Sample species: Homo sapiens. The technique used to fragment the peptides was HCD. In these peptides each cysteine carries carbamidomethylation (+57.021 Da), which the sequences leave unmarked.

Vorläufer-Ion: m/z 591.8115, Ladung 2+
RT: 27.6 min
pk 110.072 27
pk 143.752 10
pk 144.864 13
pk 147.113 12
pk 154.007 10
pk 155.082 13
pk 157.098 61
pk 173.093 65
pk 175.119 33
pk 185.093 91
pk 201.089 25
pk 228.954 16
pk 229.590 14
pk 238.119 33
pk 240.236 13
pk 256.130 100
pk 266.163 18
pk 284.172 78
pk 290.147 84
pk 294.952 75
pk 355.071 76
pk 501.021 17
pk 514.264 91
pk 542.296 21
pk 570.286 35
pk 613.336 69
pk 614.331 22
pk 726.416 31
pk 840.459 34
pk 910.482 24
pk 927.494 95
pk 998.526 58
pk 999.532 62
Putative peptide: SPASNIVTEHK
Estimated confidence: secure
Formula: C50H83N15O18
Monoisotopic mass: 1181.6041 Da
Intensity explained: 64%
Backbone bonds with an ion: 8 of 10
From protein: Gametocyte-specific factor 1 (GTSF1, Q8WW33)
Organism: Homo sapiens
Precursor neutral mass: 1181.608 Da
Residues the ladder does not order: S1-P2, T8-E9
Explained peaks: 147.113 (y1); 284.172 (y2); 514.264 (y4); 613.336 (y5); 726.416 (y6); 840.459 (y7); 927.494 (y8); 998.526 (y9); 185.093 (b2); 256.130 (b3); 570.286 (b6); 266.163 (y2-H2O); 238.119 (b3-H2O); 157.098 (a2); 542.296 (a6); 110.072 (immonium H); 999.532 (y9+i)